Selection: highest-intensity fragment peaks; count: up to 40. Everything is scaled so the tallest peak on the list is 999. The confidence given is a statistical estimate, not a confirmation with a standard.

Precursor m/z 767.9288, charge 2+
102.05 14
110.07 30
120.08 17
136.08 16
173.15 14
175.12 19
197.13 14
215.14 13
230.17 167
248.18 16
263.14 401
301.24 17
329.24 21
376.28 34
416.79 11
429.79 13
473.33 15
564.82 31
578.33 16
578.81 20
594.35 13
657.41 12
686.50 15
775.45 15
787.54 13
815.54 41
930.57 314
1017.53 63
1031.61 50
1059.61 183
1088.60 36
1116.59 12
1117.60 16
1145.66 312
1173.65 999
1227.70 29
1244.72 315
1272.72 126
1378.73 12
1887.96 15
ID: (tmt)-VK(tmt)EDENVPF [firm]
Chemical formula: C64[13C]8H113N13[15N]2O21 | Bonds covered: 7 of 8 | From protein: Ras-related protein Ral-A (RALA, P11233) | Residues: 114-122 | Organism: Homo sapiens | Measured neutral mass: 1533.843 Da | Peptide ends: one end was not made by the enzyme
Peak annotations: y2 (263.14), b1 (329.24), b2 (686.50), b3 (815.54), b4 (930.57), b5 (1059.61), b6 (1173.65), b7 (1272.72), b6-H2O 2+ (578.33), b6-NH3 2+ (578.81), a1 (301.24), a3 (787.54), a5 (1031.61), a6 (1145.66), a7 (1244.72), int VP (197.13), immonium E (102.05), immonium F (120.08), whole tag (230.17)

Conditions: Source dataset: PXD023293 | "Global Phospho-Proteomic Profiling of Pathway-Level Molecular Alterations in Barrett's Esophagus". The sample analysed here came from Homo sapiens. The sample: material: esophageal biopsy; multiplexed: Barrett's esophagus, paired adjacent normal and non-Barrett's control biopsies. Proteolysis: trypsin. The instrument in this experiment was Q Exactive HF-X. Fragment peaks have been charge-reduced to 1+ wherever their charge could be determined.